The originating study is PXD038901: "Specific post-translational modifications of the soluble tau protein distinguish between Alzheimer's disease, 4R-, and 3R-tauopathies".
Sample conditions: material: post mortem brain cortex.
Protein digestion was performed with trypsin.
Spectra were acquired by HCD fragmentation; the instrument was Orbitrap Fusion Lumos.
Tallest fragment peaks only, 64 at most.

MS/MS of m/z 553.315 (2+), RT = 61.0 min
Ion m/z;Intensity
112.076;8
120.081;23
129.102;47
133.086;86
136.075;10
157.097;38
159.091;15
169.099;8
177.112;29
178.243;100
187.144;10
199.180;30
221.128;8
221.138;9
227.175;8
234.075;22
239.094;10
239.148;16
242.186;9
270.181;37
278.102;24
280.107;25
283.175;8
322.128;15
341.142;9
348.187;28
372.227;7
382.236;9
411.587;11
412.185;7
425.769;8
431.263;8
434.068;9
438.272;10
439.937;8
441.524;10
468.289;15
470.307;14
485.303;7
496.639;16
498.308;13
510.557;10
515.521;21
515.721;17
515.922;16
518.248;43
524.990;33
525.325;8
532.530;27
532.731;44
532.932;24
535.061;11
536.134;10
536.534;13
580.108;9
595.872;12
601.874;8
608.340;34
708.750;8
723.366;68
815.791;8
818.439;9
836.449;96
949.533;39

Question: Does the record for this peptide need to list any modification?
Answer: Affirmative: carbamylation on the N-terminus.

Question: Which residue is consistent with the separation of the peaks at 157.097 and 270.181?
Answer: Gap 113.084: leucine or isoleucine (L/I), residue mass 113.084.

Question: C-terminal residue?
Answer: The residue is lysine (K).

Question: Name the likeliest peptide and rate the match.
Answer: (carb)-LILDFLNSK (confidence 85%)

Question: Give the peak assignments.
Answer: y3+ = 348.187, y5+ = 608.340, y6+ = 723.366, y7+ = 836.449, y8+ = 949.533, b1+ = 157.097, b2+ = 270.181, y7-H2O+ = 818.439, a1+ = 129.102, a2+ = 242.186, imm(F) = 120.081

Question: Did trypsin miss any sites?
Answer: Zero.

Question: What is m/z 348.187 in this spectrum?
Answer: The ion y3+ accounts for m/z 348.187: the last 3 residues (NSK), charge 1+.

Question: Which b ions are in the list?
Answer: b1 and b2.